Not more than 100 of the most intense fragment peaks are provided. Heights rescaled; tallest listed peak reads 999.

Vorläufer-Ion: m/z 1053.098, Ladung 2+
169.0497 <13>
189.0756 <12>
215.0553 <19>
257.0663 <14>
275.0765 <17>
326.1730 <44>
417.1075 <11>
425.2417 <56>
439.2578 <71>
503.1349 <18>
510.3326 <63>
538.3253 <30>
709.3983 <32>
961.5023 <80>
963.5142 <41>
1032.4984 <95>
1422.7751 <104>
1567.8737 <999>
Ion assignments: 1567.8737 is y16+; 439.2578 is b4+; 538.3253 is b5+; 510.3326 is a5+; 326.1730 is PID internal; 425.2417 is PIDV internal
Rank 1: LPIDVPAGVDVAVDGQLVTVK [60%] / something unlisted [40%]

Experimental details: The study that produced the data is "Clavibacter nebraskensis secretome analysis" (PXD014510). The sample was obtained from Clavibacter nebraskensis NCPPB 2581. Secretomes of a highly aggressive and a weakly aggressive Clavibacter nebraskensis strain were compared after growth in host (corn) and non-host (tomato) xylem sap. The design crosses two strains with two xylem sap media, with biological replicates, analysed by bottom-up proteomics. Conditions of this sample: material: bacterial secretome; strain: DOAB232 (weakly aggressive); medium: tomato xylem sap (non-host). The peptides result from digestion with trypsin. Acquisition was done on Q Exactive.